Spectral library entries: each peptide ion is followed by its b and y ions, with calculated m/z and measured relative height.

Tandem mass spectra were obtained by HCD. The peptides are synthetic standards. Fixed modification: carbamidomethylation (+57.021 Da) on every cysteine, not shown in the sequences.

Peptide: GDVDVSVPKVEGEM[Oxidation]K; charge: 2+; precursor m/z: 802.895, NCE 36
147.113 : 79 y1
173.056 : 190 b2
272.124 : 412 b3
294.148 : 206 y2
387.151 : 936 b4
423.191 : 190 y3
467.239 : 143 y8++
480.212 : 270 y4
486.219 : 174 b5
516.773 : 32 y9++
573.251 : 159 b6
609.255 : 206 y5
609.824 : 32 y11++
672.320 : 32 b7
708.323 : 206 y6
836.418 : 79 y7
933.471 : 999 y8
996.536 : 16 b10
1032.539 : 111 y9
1119.571 : 254 y10
1218.640 : 48 y11
1333.667 : 32 y12

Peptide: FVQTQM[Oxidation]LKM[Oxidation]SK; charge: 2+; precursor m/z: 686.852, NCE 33
147.113 : 519 y1
234.145 : 999 y2
247.144 : 709 b2
375.203 : 320 b3
381.180 : 450 y3
449.230 : 160 y7++
476.250 : 160 b4
499.754 : 200 y8++
509.275 : 320 y4
563.783 : 410 y9++
613.318 : 300 y10++
622.359 : 230 y5
769.395 : 160 y6
864.428 : 110 b7
897.453 : 689 y7
998.501 : 729 y8
1126.559 : 290 y9

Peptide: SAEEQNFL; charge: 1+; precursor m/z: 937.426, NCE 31
159.076 : 769 b2
279.170 : 220 y2
288.119 : 999 b3
393.213 : 120 y3
417.162 : 799 b4
521.272 : 150 y4
545.220 : 500 b5
659.263 : 350 b6
806.332 : 549 b7

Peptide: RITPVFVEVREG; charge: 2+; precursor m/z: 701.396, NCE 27
270.192 : 40 b2
361.183 : 30 y3
371.240 : 70 b3
407.253 : 30 b7++
460.251 : 999 y4
566.803 : 30 y10++
567.361 : 40 b5
599.359 : 370 b10++
663.880 : 220 b11++
714.430 : 100 b6
813.498 : 90 b7
835.431 : 40 y7
942.541 : 749 b8
1031.552 : 80 y9
1041.609 : 70 b9
1132.600 : 60 y10
1245.684 : 110 y11

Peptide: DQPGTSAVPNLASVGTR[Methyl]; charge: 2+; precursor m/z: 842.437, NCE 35
189.135 : 30 y1
244.093 : 70 b2
347.204 : 20 y3
446.272 : 10 y4
464.764 : 10 y9++
533.304 : 30 y5
604.341 : 40 y6
657.284 : 10 b7
717.425 : 20 y7
720.894 : 20 y15++
831.468 : 20 y8
928.521 : 999 y9
1027.589 : 130 y10
1098.627 : 90 y11
1185.659 : 100 y12
1286.706 : 30 y13
1343.728 : 30 y14
1440.781 : 70 y15

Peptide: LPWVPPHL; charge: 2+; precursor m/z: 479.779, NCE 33
132.102 : 20 y1
211.144 : 70 b2
269.161 : 160 y2
366.214 : 110 y3
397.223 : 50 b3
414.232 : 20 b7++
423.237 : 300 y7++
463.266 : 999 y4
496.292 : 40 b4
562.335 : 190 y5
593.345 : 20 b5
690.397 : 20 b6
748.414 : 60 y6
845.467 : 20 y7

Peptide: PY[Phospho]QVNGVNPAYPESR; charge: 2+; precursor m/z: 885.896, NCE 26
175.119 : 20 y1
262.151 : 70 y2
341.090 : 120 b2
469.148 : 210 b3
488.246 : 999 y4
568.217 : 250 b4
651.310 : 160 y5
682.260 : 150 b5
739.281 : 40 b6
819.400 : 519 y7
838.349 : 160 b7
933.442 : 380 y8
952.392 : 240 b8
1032.511 : 40 y9
1089.532 : 200 y10
1120.482 : 80 b10
1203.575 : 270 y11
1283.546 : 330 b11
1302.644 : 90 y12
1430.702 : 70 y13
1509.641 : 20 b13

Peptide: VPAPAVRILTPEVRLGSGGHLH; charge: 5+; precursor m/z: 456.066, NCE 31
136.078 : 30 y3+++
156.077 : 999 y1
197.128 : 70 b2
203.614 : 40 y3++
232.124 : 20 y4++
260.635 : 20 y5++
268.166 : 30 b3
269.161 : 120 y2
344.861 : 160 y10+++
406.220 : 20 y3
420.227 : 170 y12+++
436.255 : 220 b5
453.909 : 20 y13+++
516.789 : 160 y10++
520.263 : 10 y5
535.324 : 10 b6
581.332 : 100 y16+++
614.355 : 60 y17+++
629.836 : 240 y12++
638.034 : 190 y18+++
670.385 : 370 y19+++
680.360 : 40 y13++
694.064 : 80 y20+++
871.495 : 70 y16++
879.025 : 30 b17++